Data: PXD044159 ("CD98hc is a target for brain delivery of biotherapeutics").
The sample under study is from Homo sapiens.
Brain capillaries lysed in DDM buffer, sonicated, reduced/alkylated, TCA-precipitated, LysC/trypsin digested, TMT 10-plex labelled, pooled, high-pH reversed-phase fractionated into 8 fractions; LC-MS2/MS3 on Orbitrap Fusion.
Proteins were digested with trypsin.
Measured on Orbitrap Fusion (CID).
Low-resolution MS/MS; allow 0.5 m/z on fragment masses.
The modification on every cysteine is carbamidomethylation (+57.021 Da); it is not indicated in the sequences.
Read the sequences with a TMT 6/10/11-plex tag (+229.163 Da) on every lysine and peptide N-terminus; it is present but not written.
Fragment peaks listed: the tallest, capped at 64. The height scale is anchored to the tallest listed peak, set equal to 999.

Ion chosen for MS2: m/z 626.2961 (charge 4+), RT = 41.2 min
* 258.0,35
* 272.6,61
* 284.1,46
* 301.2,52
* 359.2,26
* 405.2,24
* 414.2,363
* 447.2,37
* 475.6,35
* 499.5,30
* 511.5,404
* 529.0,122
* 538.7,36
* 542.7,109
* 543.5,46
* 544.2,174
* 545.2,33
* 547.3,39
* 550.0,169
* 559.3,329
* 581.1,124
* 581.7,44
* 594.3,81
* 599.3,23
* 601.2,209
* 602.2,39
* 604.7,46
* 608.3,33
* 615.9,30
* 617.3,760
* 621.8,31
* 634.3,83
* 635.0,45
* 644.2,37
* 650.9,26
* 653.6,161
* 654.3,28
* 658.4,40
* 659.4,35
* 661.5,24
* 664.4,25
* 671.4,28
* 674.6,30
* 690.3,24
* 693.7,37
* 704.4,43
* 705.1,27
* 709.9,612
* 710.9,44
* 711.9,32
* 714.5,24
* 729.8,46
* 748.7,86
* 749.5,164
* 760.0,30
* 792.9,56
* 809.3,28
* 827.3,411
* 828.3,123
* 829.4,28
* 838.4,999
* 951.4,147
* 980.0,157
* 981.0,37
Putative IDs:
1. LPYGGQCRPCPCPEGPGSQR [very likely]
Modified residues: only the fixed ones; Elemental formula: C101[13C]4H165N32[15N]O32S3; Precursor mass error: -0.5 ppm; Bond coverage: 6 of 19; Protein match: Laminin subunit beta-2 (LAMB2, P55268); Precursor neutral mass: 2501.155 Da; Order not shown by the fragments: L1-R8, P9-C10, P11-C12, P13-E14, G17-R20
Fragment matches:
* 258.0,35 <unknown>
* 272.6,61 <unknown>
* 284.1,46 <unknown>
* 301.2,52 <unknown>
* 359.2,26 <unknown>
* 405.2,24 <unknown>
* 414.2,363 <y8(2+)>
* 447.2,37 <y4>
* 475.6,35 <unknown>
* 499.5,30 <unknown>
* 511.5,404 <unknown>
* 529.0,122 <unknown>
* 538.7,36 <unknown>
* 542.7,109 <y10(2+)>
* 543.5,46 <unknown>
* 544.2,174 <y5>
* 545.2,33 <y5 M+1>
* 547.3,39 <unknown>
* 550.0,169 <unknown>
* 559.3,329 <unknown>
* 581.1,124 <b8(2+)>
* 581.7,44 <unknown>
* 594.3,81 <unknown>
* 599.3,23 <unknown>
* 601.2,209 <y6>
* 602.2,39 <y6 M+1>
* 604.7,46 <unknown>
* 608.3,33 <unknown>
* 615.9,30 <unknown>
* 617.3,760 <unknown>
* 621.8,31 <unknown>
* 634.3,83 <unknown>
* 635.0,45 <unknown>
* 644.2,37 <unknown>
* 650.9,26 <unknown>
* 653.6,161 <unknown>
* 654.3,28 <unknown>
* 658.4,40 <unknown>
* 659.4,35 <unknown>
* 661.5,24 <unknown>
* 664.4,25 <unknown>
* 671.4,28 <y12(2+)>
* 674.6,30 <unknown>
* 690.3,24 <unknown>
* 693.7,37 <unknown>
* 704.4,43 <unknown>
* 705.1,27 <unknown>
* 709.9,612 <b10(2+)>
* 710.9,44 <unknown>
* 711.9,32 <unknown>
* 714.5,24 <unknown>
* 729.8,46 <unknown>
* 748.7,86 <unknown>
* 749.5,164 <y13(2+) or b11-18(2+)>
* 760.0,30 <unknown>
* 792.9,56 <unknown>
* 809.3,28 <y8-18>
* 827.3,411 <y8>
* 828.3,123 <y8 M+1>
* 829.4,28 <unknown>
* 838.4,999 <b12(2+)>
* 951.4,147 <b14(2+)>
* 980.0,157 <b15(2+)>
* 981.0,37 <unknown>